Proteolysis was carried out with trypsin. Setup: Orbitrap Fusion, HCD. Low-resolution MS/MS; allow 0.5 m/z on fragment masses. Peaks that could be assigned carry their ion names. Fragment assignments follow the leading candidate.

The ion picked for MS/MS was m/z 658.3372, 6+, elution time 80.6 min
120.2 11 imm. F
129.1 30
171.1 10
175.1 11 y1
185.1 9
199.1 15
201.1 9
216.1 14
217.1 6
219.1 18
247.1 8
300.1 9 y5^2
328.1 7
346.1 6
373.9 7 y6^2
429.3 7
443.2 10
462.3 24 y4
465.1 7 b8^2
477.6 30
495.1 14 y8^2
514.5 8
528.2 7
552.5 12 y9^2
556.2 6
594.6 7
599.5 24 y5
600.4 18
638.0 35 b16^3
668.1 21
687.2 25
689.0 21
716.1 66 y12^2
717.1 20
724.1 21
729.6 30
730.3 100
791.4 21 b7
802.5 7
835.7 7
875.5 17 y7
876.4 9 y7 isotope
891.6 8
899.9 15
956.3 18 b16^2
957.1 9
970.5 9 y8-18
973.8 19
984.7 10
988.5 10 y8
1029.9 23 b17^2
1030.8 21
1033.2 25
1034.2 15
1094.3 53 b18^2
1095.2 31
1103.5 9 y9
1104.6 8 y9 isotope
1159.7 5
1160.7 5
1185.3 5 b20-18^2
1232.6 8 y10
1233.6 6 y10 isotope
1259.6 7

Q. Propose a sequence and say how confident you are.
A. KLADIIHHWNANRLDLFEISQPTEDLEFHGVMR
Est. probability: 99%

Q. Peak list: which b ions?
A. b7, b8, b16, b17 and b18.

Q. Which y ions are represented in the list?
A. y1, y4, y5, y6, y7, y8, y9, y10 and y12.